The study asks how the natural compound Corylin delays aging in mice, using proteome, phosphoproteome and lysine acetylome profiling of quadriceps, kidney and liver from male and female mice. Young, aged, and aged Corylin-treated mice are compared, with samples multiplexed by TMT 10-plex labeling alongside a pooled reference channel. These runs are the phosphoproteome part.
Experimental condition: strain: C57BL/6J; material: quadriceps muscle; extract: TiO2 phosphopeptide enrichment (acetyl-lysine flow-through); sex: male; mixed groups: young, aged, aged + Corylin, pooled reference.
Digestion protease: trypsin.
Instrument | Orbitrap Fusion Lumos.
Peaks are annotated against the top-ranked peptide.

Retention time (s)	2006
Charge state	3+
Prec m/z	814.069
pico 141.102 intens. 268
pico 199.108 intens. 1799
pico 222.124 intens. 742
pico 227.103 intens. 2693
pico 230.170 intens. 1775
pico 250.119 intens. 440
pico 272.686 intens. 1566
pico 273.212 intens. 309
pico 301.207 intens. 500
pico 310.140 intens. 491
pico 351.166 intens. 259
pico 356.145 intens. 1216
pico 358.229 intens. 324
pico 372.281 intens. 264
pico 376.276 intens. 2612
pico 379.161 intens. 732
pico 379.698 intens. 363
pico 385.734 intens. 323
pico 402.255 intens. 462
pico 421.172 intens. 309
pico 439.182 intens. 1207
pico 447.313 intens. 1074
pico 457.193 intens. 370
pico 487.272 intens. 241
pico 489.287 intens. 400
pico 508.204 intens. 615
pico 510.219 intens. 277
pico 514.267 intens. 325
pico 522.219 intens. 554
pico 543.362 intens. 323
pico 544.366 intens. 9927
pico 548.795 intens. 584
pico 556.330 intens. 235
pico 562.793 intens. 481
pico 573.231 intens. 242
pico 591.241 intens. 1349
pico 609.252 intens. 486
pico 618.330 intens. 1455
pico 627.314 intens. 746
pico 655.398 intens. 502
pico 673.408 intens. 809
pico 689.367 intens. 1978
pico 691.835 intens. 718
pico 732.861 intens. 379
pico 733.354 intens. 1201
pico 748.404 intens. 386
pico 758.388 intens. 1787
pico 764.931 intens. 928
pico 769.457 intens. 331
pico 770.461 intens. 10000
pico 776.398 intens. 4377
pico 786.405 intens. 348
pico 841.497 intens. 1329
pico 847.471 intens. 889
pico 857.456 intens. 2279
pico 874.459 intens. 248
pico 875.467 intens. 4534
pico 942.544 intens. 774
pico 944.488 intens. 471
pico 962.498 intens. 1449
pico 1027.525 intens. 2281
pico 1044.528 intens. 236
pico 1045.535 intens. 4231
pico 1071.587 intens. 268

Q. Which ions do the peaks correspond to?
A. [(376.276, "y1+"), (447.313, "y2+"), (544.366, "y3+"), (272.686, "y3++"), (673.408, "y4+"), (770.461, "y5+"), (385.734, "y5++"), (841.497, "y6+"), (942.544, "y7+"), (1071.587, "y8+"), (301.207, "b1+"), (402.255, "b2+"), (489.287, "b3+"), (618.330, "b4+"), (689.367, "b5+"), (776.398, "b6+"), (875.467, "b7+"), (962.498, "b8+"), (655.398, "y4-H2O+"), (758.388, "b6-H2O+"), (857.456, "b7-H2O+"), (944.488, "b8-H2O+"), (1045.535, "b9-H3PO4+"), (273.212, "a1+"), (748.404, "a6+"), (847.471, "a7+"), (199.108, "PE-CO internal"), (227.103, "PE internal"), (356.145, "PEE internal"), (457.193, "PEET internal"), (230.170, "whole tag")]

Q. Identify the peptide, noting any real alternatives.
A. [+229.1629]-ATSEASVST[+79.9663]PEETAPEPAK[+229.1629]
Match probability: 0.98
Could also be: none in contention

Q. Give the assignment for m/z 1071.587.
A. m/z 1071.587 is labelled y8+, which refers to the last 8 residues (ETAPEPAK), charge 1+.

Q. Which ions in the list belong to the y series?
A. y1, y2, y3, y4, y5, y6, y7 and y8.